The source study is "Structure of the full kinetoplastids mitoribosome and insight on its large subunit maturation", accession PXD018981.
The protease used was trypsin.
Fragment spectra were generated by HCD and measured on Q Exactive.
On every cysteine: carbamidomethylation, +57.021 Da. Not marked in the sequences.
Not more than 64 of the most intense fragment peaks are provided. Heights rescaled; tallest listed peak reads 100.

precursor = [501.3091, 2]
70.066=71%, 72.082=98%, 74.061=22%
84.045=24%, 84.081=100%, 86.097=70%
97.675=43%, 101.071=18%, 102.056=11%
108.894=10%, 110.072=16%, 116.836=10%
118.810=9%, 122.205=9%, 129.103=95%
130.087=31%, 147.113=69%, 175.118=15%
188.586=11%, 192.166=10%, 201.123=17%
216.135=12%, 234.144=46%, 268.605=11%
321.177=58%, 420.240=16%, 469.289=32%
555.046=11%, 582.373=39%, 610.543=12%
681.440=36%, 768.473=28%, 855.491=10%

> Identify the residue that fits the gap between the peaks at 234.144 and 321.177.
Here the gap is 87.033, a match for serine (S) with its residue mass of 87.032.

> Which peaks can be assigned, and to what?
y1 = 147.113, y2 = 234.144, y3 = 321.177, y4 = 420.240, b4 = 469.289, b5 = 582.373, b6 = 681.440, b7 = 768.473, y1-H2O = 129.103, y1-NH3 = 130.087, y2-H2O = 216.135, V immonium = 72.082, Q-NH3 immonium = 84.045, K-NH3 immonium = 84.081, L/I immonium = 86.097, Q immonium = 101.071

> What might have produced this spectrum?
- RALQLVSSK (prob. 0.99)

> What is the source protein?
Mitochondrial RNA binding complex 1 subunit (LtaPh_1615700, A0A640KEJ1, Leishmania tarentolae), residues 477 to 485.